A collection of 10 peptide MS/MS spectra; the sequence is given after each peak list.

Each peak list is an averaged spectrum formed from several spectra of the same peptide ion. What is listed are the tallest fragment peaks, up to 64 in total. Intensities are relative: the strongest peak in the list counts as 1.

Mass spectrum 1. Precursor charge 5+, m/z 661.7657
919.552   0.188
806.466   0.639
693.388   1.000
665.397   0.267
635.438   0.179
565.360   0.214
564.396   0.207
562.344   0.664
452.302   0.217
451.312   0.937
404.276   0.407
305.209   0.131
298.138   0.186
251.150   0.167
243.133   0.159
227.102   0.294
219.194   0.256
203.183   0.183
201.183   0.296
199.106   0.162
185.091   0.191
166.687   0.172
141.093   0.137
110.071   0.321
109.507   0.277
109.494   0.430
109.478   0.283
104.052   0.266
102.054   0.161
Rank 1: [iTRAQ8plex]-VTGMLLEMDQTEVLHLLESPEALK[iTRAQ8plex]
How sure: 0.85
Could also be: [iTRAQ8plex]-VTGMLLEM[Oxidation]DQAEILHLLESPEALK[iTRAQ8plex] (0.05)
More than one sequence is compatible with the scan.
PTMs: an iTRAQ 8-plex tag on the N-terminus and an iTRAQ 8-plex tag on K24
Formula: C132[13C]14H246N34[15N]2O45S2
Peaks accounted for, taking the likeliest candidate: 102.05 immonium E | 104.05 immonium M | 110.07 immonium H | 185.09 internal SP | 199.11 internal PE-28 | 227.10 internal PE | 243.13 internal LE | 251.15 internal LH | 298.14 internal PEA | 305.21 whole tag | 404.28 b1 | 451.31 y1 | 562.34 b3 | 564.40 y2 | 635.44 y3 | 665.40 a4 | 693.39 b4 | 806.47 b5 | 919.55 b6

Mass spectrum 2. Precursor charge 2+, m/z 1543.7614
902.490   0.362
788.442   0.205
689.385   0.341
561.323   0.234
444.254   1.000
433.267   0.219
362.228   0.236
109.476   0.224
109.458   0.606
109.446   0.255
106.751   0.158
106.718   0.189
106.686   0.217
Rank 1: [iTRAQ8plex]-GAQQVNLPVPEGC[Carbamidomethyl]TDPVAENFDPTAR
How sure: 0.90
PTMs: an iTRAQ 8-plex tag on the N-terminus and carbamidomethylation on C13
Formula: C125[13C]7H208N37[15N]O45S
Peaks accounted for: 362.23 b1 | 433.27 b2 | 444.25 y4 | 561.32 b3 | 689.39 b4 | 788.44 b5 | 902.49 b6

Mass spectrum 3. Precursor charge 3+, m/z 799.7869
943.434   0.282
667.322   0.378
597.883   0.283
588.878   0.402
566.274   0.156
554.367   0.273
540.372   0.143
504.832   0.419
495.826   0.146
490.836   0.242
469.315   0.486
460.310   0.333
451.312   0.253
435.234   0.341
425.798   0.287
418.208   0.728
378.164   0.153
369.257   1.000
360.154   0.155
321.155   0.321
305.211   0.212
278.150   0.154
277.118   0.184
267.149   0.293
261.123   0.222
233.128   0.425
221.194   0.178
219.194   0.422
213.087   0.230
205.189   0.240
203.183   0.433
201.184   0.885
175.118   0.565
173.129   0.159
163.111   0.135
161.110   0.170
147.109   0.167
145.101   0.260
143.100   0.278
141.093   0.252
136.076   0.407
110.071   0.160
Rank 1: [iTRAQ8plex]-K[iTRAQ8plex]ISAVSIFFETMPYR
How sure: 0.99
PTMs: an iTRAQ 8-plex tag on the N-terminus and an iTRAQ 8-plex tag on K1
Formula: C98[13C]14H177N25[15N]2O28S
Peaks accounted for: 136.08 immonium Y | 175.12 y1 | 233.13 internal PY-28 | 261.12 internal PY | 277.12 internal FE | 305.21 whole tag | 321.16 y2-17 | 360.15 internal FET-18 | 369.26 b1(2+) | 378.16 internal FET | 418.21 y3-17 | 425.80 b2(2+) | 435.23 y3 | 460.31 b3-18(2+) | 469.32 b3(2+) | 495.83 b4-18(2+) | 504.83 b4(2+) | 554.37 b5(2+) | 566.27 y4 | 588.88 b6-18(2+) | 597.88 b6(2+) | 667.32 y5 | 943.43 y7

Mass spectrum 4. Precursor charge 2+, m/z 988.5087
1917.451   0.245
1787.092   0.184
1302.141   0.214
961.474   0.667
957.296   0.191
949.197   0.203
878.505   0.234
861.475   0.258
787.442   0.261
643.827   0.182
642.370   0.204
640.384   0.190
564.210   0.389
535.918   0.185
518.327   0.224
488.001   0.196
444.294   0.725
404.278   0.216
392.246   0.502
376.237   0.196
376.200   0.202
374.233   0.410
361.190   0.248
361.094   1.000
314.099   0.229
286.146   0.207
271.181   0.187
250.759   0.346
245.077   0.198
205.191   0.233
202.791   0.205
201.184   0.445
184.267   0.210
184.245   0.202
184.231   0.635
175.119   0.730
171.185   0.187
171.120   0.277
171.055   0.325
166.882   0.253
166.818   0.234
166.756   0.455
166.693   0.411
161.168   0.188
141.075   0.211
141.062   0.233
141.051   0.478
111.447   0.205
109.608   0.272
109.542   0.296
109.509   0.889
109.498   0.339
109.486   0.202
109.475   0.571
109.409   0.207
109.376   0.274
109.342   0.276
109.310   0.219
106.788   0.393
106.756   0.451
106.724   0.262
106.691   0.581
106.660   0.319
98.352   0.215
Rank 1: [iTRAQ8plex]-SFTFIDEC[Carbamidomethyl]VEGVLR
How sure: 0.90
PTMs: an iTRAQ 8-plex tag on the N-terminus and carbamidomethylation on C8
Formula: C81[13C]7H138N21[15N]O27S
Peaks accounted for: 175.12 y1 | 271.18 y2-17 | 392.25 b1 | 444.29 y4 | 787.44 b4 | 961.47 y8

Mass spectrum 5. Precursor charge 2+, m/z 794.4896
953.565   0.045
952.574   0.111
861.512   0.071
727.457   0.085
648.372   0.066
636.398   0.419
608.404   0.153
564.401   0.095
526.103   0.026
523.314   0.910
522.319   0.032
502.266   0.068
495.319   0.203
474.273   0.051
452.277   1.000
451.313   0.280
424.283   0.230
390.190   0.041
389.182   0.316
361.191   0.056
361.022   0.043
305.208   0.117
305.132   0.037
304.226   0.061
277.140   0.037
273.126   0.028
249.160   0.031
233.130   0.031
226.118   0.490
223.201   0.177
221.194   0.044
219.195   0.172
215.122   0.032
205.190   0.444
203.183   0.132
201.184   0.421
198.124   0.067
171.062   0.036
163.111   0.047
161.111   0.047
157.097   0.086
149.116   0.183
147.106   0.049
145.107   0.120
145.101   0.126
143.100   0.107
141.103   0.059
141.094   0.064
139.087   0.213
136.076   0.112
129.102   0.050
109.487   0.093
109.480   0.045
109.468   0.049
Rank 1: [iTRAQ8plex]-FALPQYLK[iTRAQ8plex]
How sure: 0.99
PTMs: an iTRAQ 8-plex tag on the N-terminus and an iTRAQ 8-plex tag on K8
Formula: C63[13C]14H122N16[15N]2O17
Peaks accounted for: 136.08 immonium Y | 198.12 internal PQ-28 | 226.12 internal PQ | 305.21 whole tag | 389.18 internal PQY | 390.19 internal PQY iso1 | 424.28 a1 | 451.31 y1 | 452.28 b1 | 495.32 a2 | 502.27 internal LPQY | 523.31 b2 | 564.40 y2 | 608.40 a3 | 636.40 b3 | 727.46 y3 | 861.51 b5 | 952.57 y5 | 953.57 y5 iso1

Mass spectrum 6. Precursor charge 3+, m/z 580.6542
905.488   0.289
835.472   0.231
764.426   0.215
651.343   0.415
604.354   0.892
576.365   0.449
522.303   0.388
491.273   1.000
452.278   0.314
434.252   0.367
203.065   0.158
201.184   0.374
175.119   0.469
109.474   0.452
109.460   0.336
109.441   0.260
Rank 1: [iTRAQ8plex]-EGLVSDAIESFIR
How sure: 0.99
PTMs: an iTRAQ 8-plex tag on the N-terminus
Formula: C70[13C]7H126N19[15N]O25
Peaks accounted for: 175.12 y1 | 203.07 internal SD | 434.25 b1 | 491.27 b2 | 522.30 y4 | 576.37 a3 | 604.35 b3 | 651.34 y5 | 764.43 y6 | 835.47 y7 | 905.49 b6

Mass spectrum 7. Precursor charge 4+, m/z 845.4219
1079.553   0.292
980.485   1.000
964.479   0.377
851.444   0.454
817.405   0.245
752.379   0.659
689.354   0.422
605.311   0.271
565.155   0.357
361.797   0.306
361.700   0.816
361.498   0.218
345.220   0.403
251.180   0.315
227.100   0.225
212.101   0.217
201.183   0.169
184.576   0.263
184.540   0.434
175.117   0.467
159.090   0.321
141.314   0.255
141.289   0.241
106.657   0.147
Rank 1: [iTRAQ8plex]-NEGFVEVLAAQQSPENPNWFQGTADAVR
How sure: 0.90
PTMs: an iTRAQ 8-plex tag on the N-terminus
Formula: C142[13C]7H224N41[15N]O48
Peaks accounted for: 159.09 immonium W | 175.12 y1 | 212.10 internal NP | 227.10 internal PE | 345.22 y3 | 605.31 b3 | 689.35 y7 | 752.38 b4 | 817.41 y8 | 851.44 b5 | 964.48 y9 | 980.49 b6 | 1079.55 b7

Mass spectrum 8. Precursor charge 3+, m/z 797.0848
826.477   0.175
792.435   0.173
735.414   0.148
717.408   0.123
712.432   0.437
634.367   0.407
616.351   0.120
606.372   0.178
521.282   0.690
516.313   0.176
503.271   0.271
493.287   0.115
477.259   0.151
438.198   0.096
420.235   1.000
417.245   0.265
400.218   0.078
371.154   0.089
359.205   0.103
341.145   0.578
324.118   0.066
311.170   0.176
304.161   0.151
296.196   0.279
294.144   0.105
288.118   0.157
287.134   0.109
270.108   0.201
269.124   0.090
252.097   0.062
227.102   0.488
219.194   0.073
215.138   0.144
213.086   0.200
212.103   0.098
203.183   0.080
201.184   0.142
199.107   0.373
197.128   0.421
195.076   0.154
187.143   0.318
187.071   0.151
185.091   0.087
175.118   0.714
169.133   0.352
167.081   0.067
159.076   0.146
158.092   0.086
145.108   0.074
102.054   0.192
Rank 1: [iTRAQ8plex]-DTITGETLSDPENPVVLER
How sure: 0.99
PTMs: an iTRAQ 8-plex tag on the N-terminus
Formula: C95[13C]7H169N26[15N]O38
Peaks accounted for: 102.05 immonium E | 158.09 y1-17 | 159.08 internal TG | 169.13 internal PV-28 | 175.12 y1 | 185.09 internal DP-28 | 187.07 internal GE | 187.14 internal TI-28 | 197.13 internal PV | 199.11 internal PE-28 | 212.10 internal NP | 213.09 internal DP | 215.14 internal TI | 227.10 internal PE | 270.11 internal TGE-18 | 287.13 y2-17 | 288.12 internal TGE | 296.20 internal PVV | 304.16 y2 | 311.17 internal NPV | 341.15 internal PEN | 400.22 y3-17 | 417.25 y3 | 420.24 b1 | 438.20 internal PENP | 493.29 a2 | 503.27 b2-18 | 516.31 y4 | 521.28 b2 | 606.37 a3 | 616.35 b3-18 | 634.37 b3 | 712.43 y6 | 717.41 b4-18 | 735.41 b4 | 792.44 b5 | 826.48 y7

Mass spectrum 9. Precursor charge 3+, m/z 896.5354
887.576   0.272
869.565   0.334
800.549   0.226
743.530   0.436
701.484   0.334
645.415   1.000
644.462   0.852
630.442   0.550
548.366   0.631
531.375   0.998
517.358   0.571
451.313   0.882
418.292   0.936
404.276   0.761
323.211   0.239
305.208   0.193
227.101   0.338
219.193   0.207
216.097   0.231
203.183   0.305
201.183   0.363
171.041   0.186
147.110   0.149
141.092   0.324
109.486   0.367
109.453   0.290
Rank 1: [iTRAQ8plex]-LIIVGSITGNTNTLAGNVPPK[iTRAQ8plex]
How sure: 0.90
PTMs: an iTRAQ 8-plex tag on the N-terminus and an iTRAQ 8-plex tag on K21
Formula: C106[13C]14H207N31[15N]2O35
Peaks accounted for: 216.10 internal NT | 305.21 whole tag | 323.21 y3(2+) | 418.29 b1 | 451.31 y1 | 531.38 b2 | 548.37 y2 | 644.46 b3 | 645.42 y3 | 743.53 b4 | 800.55 b5 | 869.57 b6-18 | 887.58 b6

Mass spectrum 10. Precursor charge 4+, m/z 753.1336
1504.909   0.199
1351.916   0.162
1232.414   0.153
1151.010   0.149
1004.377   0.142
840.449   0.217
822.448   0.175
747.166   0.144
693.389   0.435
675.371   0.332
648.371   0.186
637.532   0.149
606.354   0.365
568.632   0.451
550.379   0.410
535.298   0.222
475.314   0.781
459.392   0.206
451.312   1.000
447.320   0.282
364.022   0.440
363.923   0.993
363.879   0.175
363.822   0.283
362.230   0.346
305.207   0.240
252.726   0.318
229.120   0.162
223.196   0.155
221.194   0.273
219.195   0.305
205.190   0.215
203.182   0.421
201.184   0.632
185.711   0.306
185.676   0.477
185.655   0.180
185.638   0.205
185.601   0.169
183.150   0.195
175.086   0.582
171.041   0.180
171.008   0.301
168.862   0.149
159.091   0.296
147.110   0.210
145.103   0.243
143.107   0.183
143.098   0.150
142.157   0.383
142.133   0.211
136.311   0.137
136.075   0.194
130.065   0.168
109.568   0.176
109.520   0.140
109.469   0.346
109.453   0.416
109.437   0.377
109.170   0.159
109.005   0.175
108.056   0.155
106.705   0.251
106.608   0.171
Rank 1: [iTRAQ8plex]-GLMSFPLDGNNSTDFIEDW[Oxidation]VK[iTRAQ8plex]
How sure: 0.90
PTMs: an iTRAQ 8-plex tag on the N-terminus, oxidation on W19 and an iTRAQ 8-plex tag on K21
Formula: C121[13C]14H205N31[15N]2O42S
Peaks accounted for: 159.09 immonium W | 305.21 whole tag | 362.23 b1 | 447.32 a2 | 451.31 y1 | 475.31 b2 | 550.38 y2 | 606.35 b3 | 675.37 b4-18 | 693.39 b4 | 822.45 b5-18 | 840.45 b5

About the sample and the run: Sampled organism(s): Arabidopsis thaliana. Fragment ions were generated by HCD.